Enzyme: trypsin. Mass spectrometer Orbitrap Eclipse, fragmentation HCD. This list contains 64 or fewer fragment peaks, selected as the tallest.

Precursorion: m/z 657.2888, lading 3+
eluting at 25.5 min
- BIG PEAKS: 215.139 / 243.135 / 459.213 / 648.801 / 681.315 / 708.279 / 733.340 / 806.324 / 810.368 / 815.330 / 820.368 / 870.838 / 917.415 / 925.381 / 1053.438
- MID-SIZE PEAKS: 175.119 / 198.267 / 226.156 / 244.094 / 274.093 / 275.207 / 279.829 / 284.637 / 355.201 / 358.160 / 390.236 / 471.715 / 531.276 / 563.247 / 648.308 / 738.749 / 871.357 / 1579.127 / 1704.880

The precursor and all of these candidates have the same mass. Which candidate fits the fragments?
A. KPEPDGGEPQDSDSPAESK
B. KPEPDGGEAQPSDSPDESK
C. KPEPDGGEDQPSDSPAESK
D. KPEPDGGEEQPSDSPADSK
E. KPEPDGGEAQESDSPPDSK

Which one? C, KPEPDGGEDQPSDSPAESK. In terms of matched b and y ions, the counts are 7 for A, 4 for B, 11 for C, 4 for D and 4 for E.

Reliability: 99%
Fragment assignments:
b2 226.156
int DQ 244.094
b3 355.201
y7-H2O^2 358.160
y9^2 459.213
y5 531.276
b7 681.315
y7 733.340
b8 810.368
y8 820.368
y9 917.415
b9 925.381
b10 1053.438